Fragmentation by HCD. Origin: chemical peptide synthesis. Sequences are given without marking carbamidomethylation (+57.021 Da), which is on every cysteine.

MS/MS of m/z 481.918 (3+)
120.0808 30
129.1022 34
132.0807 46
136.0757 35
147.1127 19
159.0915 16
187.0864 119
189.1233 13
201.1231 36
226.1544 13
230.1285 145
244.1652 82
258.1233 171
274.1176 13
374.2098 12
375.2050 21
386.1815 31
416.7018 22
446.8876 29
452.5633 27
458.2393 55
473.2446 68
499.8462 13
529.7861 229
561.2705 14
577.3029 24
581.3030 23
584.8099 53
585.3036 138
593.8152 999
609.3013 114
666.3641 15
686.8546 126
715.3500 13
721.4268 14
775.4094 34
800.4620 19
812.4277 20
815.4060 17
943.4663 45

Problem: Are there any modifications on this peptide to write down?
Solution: No, nothing to report.

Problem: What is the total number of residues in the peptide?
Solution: Number of residues: 12.

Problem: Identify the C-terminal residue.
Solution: K (lysine).

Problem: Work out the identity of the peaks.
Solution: 147.1127 -> y_1, 244.1652 -> y_2, 375.2050 -> y_3, 561.2705 -> y_5, 416.7018 -> y_7++, 473.2446 -> y_8++, 529.7861 -> y_9++, 593.8152 -> y_10++, 686.8546 -> y_11++, 458.2393 -> y_11+++, 258.1233 -> b_2, 386.1815 -> b_3, 129.1022 -> y_1-H2O, 226.1544 -> y_2-H2O, 584.8099 -> y_10-H2O++, 585.3036 -> y_10-NH3++, 230.1285 -> a_2, 159.0915 -> imm W

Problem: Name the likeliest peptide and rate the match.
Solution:
* AWQIIRDGEMPK (0.99)